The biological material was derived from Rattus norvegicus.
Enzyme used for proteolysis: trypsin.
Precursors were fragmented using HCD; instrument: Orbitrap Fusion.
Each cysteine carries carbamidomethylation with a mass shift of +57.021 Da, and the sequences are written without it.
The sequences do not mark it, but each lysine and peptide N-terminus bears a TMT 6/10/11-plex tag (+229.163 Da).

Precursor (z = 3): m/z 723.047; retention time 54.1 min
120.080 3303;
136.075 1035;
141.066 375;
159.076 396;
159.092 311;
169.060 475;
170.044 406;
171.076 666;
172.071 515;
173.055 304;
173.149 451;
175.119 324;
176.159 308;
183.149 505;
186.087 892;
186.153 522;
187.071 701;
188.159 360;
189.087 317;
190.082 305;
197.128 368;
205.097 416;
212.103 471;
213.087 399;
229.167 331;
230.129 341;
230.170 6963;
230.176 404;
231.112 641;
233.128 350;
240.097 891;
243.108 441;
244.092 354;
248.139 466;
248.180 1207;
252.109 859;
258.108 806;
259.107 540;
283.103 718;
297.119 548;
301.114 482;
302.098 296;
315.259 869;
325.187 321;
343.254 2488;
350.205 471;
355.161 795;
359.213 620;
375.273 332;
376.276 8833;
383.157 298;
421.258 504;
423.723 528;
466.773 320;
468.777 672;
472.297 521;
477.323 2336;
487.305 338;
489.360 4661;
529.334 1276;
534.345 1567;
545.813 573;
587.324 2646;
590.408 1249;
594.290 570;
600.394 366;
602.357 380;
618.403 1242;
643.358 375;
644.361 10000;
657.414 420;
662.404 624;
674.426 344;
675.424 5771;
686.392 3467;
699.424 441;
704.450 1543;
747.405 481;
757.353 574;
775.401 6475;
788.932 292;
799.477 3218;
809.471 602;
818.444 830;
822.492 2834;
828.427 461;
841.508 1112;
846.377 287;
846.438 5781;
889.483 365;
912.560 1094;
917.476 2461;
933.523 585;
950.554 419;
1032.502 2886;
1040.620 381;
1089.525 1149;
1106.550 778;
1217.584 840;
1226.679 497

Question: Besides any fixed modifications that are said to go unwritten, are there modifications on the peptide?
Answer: None.

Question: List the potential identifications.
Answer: LWDMAADGQQFGEIK
Certainty: 99%

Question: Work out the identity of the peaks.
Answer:
mz,ion
644.361,b3
376.276,y1
230.170,cleaved tag
775.401,b4
846.438,b5
675.424,y4
489.360,y2
120.080,imm F
1032.502,b7
822.492,y5
343.254,b1
917.476,b6
529.334,b2
618.403,y3
1089.525,b8
186.087,internal GQ
315.259,a1
1217.584,b9
818.444,a5
258.108,internal AAD
187.071,internal AD
933.523,y6-NH3
301.114,internal DGQ
747.405,a4
828.427,b5-H2O
657.414,y4-H2O
950.554,y6
205.097,internal FG
159.076,internal AD-CO
600.394,y3-H2O
889.483,a6
244.092,internal ADG
466.773,y6-H2O++
159.092,imm W
173.055,internal DG

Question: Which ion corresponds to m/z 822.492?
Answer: m/z 822.492 = y5; the last 5 residues (FGEIK), charge 1+.

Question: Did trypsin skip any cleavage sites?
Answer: The peptide contains none.

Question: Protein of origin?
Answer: F-box/WD repeat-containing protein 9 (Fbxw9, A6IY33), residues 250 to 264.